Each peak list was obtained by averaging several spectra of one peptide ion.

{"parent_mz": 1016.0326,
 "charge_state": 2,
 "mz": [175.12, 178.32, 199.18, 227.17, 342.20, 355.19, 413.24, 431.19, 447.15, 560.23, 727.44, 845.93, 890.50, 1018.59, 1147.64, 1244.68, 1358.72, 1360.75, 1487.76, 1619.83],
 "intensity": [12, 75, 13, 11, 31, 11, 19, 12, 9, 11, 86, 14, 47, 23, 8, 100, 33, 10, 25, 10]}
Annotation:
| m/z | ion |
|---|---|
| 175.12 | y(1)+ |
| 727.44 | y(6)+ |
| 890.50 | y(7)+ |
| 1018.59 | y(8)+ |
| 1147.64 | y(9)+ |
| 1244.68 | y(10)+ |
| 1358.72 | y(11)+ |
| 1487.76 | y(12)+ |
| 227.17 | b(2)+ |
| 342.20 | b(3)+ |
| 413.24 | b(4)+ |
| 199.18 | a(2)+ |
| 355.19 | PEK internal |
| 431.19 | LDAM internal |
| 447.15 | DAME internal |
Top candidate: LLDAMENPEKYPQLTIR
Confidence in the match: near certain, 99%
Modifications: none | Calculated mass: 2030.0507 Da | Bond coverage: 11 of 16 | Protein match: Formate acetyltransferase 1 (pflB, P09373)

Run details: Biological source: Escherichia coli. Ion dissociation was performed by HCD.